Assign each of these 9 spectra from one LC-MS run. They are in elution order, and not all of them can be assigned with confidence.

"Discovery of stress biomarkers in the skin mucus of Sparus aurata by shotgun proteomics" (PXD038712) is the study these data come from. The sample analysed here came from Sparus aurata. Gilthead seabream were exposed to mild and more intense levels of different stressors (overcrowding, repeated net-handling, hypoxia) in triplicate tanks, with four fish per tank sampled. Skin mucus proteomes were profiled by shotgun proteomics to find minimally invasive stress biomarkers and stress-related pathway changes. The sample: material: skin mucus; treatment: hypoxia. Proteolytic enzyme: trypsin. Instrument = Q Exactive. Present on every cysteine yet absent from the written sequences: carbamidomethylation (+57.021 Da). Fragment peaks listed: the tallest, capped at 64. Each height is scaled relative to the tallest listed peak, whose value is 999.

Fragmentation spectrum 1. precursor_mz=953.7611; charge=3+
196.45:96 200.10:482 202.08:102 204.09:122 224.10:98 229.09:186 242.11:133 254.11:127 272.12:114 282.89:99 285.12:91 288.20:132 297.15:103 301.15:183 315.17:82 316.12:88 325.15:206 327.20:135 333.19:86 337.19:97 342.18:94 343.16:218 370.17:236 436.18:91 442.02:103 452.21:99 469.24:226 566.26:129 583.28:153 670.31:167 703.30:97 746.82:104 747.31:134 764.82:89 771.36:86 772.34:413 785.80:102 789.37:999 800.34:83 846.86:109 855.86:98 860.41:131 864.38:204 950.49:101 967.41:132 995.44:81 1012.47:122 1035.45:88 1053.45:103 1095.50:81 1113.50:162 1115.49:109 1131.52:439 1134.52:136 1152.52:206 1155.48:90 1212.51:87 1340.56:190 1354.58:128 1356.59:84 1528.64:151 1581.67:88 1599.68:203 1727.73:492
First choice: unassigned

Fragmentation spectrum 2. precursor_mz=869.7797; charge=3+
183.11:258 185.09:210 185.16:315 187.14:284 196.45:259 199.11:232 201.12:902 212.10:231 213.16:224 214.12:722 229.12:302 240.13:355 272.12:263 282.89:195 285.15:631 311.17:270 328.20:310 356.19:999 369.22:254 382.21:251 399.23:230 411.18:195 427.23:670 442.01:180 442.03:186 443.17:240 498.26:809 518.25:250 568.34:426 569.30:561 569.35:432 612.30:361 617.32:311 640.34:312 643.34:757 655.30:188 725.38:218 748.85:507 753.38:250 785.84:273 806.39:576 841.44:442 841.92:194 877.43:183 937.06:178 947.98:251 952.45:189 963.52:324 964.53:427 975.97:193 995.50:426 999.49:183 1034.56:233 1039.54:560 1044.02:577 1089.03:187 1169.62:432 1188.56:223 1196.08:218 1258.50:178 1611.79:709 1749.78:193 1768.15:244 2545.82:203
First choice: unknown

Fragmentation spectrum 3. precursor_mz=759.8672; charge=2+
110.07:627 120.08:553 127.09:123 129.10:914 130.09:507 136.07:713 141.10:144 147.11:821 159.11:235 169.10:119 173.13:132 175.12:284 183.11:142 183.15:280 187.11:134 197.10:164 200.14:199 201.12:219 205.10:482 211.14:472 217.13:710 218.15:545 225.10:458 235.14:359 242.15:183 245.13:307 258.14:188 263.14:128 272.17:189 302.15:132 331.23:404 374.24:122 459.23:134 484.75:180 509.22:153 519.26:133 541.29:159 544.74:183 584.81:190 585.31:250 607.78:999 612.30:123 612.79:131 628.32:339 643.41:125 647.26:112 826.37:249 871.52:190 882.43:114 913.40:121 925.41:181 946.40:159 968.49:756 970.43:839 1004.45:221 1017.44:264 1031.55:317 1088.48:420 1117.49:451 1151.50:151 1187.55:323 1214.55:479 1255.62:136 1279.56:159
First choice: FGVPFGSSSSETTSK selected as M+1 (fairly confident)
Bonds covered: 7 of 14
Annotated peaks: imm F 120.08, y1-18 129.10, y1-17 130.09, y1 147.11, b2 205.10, internal-PFG 302.15, y12^2 607.78, y8 826.37, y9 913.40, y10 970.43, y11 1117.49, y12 1214.55
Likely also present: YVSHCLDAAAVLAK (2+, m/z 759.39): y2 218.15, b2 263.14, y3 331.23, y7 643.41, b5 647.26, y9 871.52, b8 946.40, b9 1017.44, y10 1031.55, b10 1088.48, b11 1187.55

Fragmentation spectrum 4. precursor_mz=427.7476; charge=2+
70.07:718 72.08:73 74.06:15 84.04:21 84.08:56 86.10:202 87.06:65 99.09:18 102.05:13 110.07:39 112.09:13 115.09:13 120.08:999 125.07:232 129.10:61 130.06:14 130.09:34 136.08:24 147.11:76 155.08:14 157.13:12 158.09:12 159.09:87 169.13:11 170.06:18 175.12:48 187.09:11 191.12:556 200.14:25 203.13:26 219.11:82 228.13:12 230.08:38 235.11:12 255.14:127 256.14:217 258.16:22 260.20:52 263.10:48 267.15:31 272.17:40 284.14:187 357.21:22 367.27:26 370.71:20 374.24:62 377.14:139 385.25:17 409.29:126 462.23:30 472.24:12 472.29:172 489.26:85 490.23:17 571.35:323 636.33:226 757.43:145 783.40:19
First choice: PWVSLPR (fairly confident)
Bonds covered: 6 of 6
Annotated peaks: imm P 70.07, imm V 72.08, imm L/I 86.10, imm R-17 112.09, y1-17 158.09, imm W 159.09, y1 175.12, y4-17^2 228.13, y2-17 255.14, a2 256.14, y2 272.17, b2 284.14, y6-17^2 370.71, y3 385.25, y4 472.29, y5 571.35, y6 757.43
Likely also present: AFFDNLK (2+, m/z 427.72): y1 147.11, b2 219.11, y2 260.20, y3 374.24, y4 489.26, y5 636.33, y6 783.40

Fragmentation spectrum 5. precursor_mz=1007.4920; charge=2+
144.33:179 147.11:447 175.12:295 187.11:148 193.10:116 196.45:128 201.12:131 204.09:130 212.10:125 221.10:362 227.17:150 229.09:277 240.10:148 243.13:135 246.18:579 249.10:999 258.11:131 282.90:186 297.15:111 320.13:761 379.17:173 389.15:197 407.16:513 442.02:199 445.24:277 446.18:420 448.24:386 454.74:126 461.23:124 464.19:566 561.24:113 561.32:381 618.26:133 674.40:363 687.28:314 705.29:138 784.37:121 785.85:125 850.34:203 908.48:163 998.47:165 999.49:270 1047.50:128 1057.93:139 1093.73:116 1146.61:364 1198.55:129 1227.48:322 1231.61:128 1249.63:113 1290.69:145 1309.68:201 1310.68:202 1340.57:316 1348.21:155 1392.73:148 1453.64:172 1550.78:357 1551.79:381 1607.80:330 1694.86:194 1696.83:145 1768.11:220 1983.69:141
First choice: none found

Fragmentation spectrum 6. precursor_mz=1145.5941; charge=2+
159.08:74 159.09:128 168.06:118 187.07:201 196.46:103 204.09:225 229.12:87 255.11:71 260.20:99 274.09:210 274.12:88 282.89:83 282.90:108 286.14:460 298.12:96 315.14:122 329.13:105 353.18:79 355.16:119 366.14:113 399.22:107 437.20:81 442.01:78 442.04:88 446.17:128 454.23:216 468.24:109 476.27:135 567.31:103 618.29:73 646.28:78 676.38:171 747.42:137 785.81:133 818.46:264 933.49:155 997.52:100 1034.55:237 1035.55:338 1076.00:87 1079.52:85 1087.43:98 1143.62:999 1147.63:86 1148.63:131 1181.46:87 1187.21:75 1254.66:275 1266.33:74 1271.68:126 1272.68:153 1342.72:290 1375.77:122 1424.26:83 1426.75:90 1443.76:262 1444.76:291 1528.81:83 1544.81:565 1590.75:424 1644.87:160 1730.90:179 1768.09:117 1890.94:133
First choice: unassigned

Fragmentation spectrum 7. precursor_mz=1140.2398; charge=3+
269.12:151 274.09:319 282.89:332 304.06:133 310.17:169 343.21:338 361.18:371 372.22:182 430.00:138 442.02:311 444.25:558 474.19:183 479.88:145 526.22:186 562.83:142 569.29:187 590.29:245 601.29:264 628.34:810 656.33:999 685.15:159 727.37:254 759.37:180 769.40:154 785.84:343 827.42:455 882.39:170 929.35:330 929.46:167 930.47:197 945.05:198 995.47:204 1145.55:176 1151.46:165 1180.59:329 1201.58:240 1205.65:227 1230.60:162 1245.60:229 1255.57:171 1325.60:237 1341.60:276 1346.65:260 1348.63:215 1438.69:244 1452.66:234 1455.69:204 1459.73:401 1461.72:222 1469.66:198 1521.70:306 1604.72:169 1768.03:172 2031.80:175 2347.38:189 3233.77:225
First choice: no reliable match

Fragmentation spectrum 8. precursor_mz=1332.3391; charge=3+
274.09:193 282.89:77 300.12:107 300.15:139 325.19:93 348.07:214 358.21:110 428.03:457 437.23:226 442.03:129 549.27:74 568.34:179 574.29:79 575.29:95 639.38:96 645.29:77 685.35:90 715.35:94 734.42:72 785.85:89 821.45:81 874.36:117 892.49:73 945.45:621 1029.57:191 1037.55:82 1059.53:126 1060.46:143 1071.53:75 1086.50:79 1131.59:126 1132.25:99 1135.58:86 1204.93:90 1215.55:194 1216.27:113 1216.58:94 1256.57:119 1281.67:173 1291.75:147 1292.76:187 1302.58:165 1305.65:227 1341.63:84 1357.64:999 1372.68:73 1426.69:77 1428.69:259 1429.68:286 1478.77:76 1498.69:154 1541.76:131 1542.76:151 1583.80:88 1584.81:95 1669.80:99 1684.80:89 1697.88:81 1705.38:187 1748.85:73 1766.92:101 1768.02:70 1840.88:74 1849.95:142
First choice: no reliable match

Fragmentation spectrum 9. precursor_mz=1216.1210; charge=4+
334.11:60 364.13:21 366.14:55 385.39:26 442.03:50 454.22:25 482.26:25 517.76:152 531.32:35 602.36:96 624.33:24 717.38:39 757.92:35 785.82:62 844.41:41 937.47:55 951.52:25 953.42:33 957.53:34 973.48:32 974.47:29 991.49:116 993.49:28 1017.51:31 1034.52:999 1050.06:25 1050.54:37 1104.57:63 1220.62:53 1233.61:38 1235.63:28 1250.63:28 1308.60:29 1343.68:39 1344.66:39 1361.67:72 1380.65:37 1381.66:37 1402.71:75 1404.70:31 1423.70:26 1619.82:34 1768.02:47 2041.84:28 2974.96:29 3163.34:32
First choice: unassigned